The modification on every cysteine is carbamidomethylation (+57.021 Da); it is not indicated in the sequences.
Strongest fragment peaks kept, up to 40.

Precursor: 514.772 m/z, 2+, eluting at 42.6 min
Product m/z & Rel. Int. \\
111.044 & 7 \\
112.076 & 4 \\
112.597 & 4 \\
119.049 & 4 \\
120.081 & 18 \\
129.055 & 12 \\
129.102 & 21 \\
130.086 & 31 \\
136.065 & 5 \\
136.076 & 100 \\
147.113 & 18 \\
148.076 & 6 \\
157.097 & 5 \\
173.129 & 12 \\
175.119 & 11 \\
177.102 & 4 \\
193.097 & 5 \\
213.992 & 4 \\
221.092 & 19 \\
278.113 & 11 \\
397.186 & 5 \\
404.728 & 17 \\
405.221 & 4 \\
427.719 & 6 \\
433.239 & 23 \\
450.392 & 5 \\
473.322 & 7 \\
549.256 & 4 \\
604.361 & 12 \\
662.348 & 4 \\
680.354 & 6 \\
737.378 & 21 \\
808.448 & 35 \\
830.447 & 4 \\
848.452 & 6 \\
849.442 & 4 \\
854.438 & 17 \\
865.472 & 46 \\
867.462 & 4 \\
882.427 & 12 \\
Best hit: YGGFMRGLK
Reliability: confident, 99%
Modifications: none
Formula: C47H73N13O11S
Cleavages seen: 6 of 8
Protein's organism: Homo sapiens
Neutral mass: 1027.529 Da
Residues whose order the peaks leave open: R6-L8
Marked peaks: 136.08 is Imm-Y | 865.47 is y8 | 808.45 is y7 | 130.09 is y1-NH3 | 433.24 is y8 2+ | 129.10 is y1-H2O | 221.09 is b2 | 147.11 is y1 | 120.08 is Imm-F | 404.73 is y7 2+ | 854.44 is a8 | 604.36 is y5 | 882.43 is b8 | 278.11 is b3 | 473.32 is y4 | 848.45 is y8-NH3 | 193.10 is a2

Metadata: The biological source of the sample is Homo sapiens. enzyme=trypsin. These are HCD spectra.